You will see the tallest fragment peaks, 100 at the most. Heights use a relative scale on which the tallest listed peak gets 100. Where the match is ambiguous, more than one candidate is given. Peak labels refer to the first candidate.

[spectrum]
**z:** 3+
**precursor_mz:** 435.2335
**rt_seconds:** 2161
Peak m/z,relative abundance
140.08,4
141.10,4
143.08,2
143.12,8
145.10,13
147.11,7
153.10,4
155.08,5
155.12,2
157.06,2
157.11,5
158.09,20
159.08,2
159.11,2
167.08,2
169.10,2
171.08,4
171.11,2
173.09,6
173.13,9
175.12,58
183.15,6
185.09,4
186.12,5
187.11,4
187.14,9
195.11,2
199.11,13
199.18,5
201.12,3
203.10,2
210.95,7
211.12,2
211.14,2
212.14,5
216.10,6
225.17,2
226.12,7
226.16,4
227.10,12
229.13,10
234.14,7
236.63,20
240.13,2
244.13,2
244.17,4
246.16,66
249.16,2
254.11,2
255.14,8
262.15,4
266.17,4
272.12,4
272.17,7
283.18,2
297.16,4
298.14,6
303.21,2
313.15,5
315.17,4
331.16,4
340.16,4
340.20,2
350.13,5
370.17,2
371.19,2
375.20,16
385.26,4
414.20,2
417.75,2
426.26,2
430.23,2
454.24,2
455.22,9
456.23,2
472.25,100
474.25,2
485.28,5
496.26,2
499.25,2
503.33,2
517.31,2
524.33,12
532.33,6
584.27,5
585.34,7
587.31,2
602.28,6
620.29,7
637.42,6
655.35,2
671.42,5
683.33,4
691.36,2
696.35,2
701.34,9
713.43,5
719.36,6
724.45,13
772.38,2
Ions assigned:
m/z 472.25: y4
m/z 246.16: y2
m/z 175.12: y1
m/z 236.63: y4^2
m/z 158.09: y1-17
m/z 375.20: y3
m/z 199.11: int. PE-28
m/z 227.10: int. PE
m/z 229.13: y2-17
m/z 701.34: b7-18
m/z 455.22: y4-17
m/z 620.29: b6
m/z 585.34: y5
m/z 719.36: b7
m/z 183.15: int. IP-28
m/z 298.14: int. PEA
m/z 602.28: b6-18
m/z 157.11: y1-18
m/z 313.15: b3-18
m/z 187.11: int. SV
m/z 185.09: int. TT-18
m/z 331.16: b3
m/z 454.24: y4-18
m/z 414.20: b4-18
m/z 244.13: int. DK
m/z 169.10: int. SV-18
m/z 211.14: int. IP
m/z 159.11: int. SV-28
m/z 203.10: int. TT
m/z 691.36: a7
First choice: SDKTTSVIPEAR
Est. probability: 99%
Alternative assignments: none found
Modifications: none; Elemental formula: C54H94N16O21; Theoretical neutral mass: 1302.6779 Da; Backbone bonds with an ion: 7 of 11; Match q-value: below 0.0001; Organism: Equus caballus

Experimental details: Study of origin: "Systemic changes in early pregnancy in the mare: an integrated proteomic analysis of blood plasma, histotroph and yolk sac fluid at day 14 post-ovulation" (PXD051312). Taxon: Equus caballus. The proteins had been digested by trypsin. The fragments were produced by HCD.